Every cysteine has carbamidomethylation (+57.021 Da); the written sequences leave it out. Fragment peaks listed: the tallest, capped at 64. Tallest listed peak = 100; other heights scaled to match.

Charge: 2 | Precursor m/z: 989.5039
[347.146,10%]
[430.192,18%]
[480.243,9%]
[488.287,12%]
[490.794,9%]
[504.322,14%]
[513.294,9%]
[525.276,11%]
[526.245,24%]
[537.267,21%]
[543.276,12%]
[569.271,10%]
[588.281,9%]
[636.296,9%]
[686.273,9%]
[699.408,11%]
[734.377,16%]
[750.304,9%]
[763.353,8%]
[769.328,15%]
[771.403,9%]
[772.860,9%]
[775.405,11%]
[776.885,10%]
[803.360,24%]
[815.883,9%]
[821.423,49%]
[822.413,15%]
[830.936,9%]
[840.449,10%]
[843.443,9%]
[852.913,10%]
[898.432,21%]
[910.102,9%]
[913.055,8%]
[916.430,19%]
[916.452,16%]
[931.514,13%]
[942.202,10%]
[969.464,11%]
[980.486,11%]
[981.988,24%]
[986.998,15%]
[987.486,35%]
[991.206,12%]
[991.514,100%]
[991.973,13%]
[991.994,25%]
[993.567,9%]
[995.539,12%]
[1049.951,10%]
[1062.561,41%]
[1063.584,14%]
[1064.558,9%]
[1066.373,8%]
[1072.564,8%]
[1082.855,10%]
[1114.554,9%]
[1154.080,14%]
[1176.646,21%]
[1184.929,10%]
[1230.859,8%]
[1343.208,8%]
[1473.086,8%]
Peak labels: y7 at 734.377; y8 at 821.423; y10 at 991.514; y11 at 1062.561; b4 at 430.192; b5 at 543.276; b7 at 803.360; b8 at 916.452; b9 at 987.486; b5-H2O at 525.276; b5-NH3 at 526.245; b8-H2O at 898.432; b9-H2O at 969.464; precursor-H2O 2+ at 980.486
Call: SVDQLMELAGLSCATAIAK [0.90]
PTMs: only the fixed ones | Monoisotopic mass: 1976.9911 Da | Error: +1.1 ppm | Matched intensity: 40% | Bond coverage: 7 of 18 | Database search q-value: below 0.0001 | Source protein: NAD(P)H-hydrate epimerase (NAXE, Q8NCW5) | Location: 79-97 | Taxon: Homo sapiens | Precursor neutral mass: 1976.993 Da | Specificity: one end was not made by the enzyme | Order not shown by the fragments: S1-Q4, M6-E7, G10-L11, C13-K19

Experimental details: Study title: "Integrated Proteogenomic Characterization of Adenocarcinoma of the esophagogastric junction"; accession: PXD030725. Organism: Homo sapiens. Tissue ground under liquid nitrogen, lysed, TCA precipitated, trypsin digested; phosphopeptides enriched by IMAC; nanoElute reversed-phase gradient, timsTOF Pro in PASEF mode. Sample details: material: esophagogastric junction tissue. Protein digestion was performed with trypsin.